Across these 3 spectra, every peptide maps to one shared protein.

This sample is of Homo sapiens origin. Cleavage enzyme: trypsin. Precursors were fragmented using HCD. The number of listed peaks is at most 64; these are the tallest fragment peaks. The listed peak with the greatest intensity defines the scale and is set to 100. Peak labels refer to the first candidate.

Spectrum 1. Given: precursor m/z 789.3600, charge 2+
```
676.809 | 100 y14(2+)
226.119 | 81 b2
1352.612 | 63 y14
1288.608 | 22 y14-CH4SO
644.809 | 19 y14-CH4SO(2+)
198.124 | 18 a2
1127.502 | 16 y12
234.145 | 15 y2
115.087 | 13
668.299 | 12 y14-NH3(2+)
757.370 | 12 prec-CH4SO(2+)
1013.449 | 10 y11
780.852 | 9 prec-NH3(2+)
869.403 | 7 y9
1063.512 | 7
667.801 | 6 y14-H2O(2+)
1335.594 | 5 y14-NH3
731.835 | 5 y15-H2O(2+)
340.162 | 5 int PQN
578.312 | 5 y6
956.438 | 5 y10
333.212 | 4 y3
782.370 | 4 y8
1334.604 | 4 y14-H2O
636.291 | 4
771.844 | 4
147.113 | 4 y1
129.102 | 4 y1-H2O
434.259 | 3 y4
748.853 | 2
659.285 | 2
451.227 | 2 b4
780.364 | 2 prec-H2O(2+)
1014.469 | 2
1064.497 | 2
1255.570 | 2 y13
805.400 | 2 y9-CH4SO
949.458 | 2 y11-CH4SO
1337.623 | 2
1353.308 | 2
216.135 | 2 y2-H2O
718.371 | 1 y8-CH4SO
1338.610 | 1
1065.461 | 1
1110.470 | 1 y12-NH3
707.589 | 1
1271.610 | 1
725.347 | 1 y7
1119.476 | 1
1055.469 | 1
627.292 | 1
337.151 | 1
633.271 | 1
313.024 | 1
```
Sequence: PQPQNGSSGM[+15.9949]GSTVSK
Assignment confidence: 90%

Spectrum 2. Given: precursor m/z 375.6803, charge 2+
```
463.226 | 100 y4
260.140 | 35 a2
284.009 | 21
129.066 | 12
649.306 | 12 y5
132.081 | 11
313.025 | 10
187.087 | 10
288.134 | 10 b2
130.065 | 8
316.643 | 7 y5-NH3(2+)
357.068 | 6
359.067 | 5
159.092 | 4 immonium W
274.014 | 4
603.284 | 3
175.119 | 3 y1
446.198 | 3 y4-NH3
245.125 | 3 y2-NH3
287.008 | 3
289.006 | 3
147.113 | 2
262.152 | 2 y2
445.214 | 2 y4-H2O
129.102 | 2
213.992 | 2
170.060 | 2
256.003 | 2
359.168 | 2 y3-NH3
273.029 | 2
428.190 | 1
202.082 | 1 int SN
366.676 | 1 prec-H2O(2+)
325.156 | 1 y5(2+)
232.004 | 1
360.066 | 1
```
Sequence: TWSNSR
Assignment confidence: 90%

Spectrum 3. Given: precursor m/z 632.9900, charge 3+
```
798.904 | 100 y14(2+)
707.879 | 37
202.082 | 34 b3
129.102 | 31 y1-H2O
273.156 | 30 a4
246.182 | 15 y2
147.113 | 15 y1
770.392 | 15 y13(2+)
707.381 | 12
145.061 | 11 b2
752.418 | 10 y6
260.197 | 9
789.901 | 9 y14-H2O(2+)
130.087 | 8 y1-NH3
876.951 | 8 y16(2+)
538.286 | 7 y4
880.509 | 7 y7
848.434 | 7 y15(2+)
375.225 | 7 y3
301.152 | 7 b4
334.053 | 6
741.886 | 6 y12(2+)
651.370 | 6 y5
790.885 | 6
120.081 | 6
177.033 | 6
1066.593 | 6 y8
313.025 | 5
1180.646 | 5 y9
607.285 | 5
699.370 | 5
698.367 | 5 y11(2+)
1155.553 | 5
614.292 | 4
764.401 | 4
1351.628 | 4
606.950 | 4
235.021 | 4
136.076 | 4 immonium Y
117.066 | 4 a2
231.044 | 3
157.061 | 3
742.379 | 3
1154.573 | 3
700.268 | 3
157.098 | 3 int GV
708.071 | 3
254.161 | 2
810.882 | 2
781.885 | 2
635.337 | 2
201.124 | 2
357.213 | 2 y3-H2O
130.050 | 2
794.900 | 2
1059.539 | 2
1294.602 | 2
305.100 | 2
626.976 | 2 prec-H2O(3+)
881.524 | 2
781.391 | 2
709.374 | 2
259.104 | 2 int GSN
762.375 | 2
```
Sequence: SGGVGGSNTNWKTLYEVK
Assignment confidence: 99%

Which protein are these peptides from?
Replication protein A 70 kDa DNA-binding subunit (RPA1, P27694).

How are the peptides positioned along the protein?
PQPQNGSSGMGSTVSK (142-157), TWSNSR (211-216), SGGVGGSNTNWKTLYEVK (432-449).

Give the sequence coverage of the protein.
40 out of 616 residues (6%).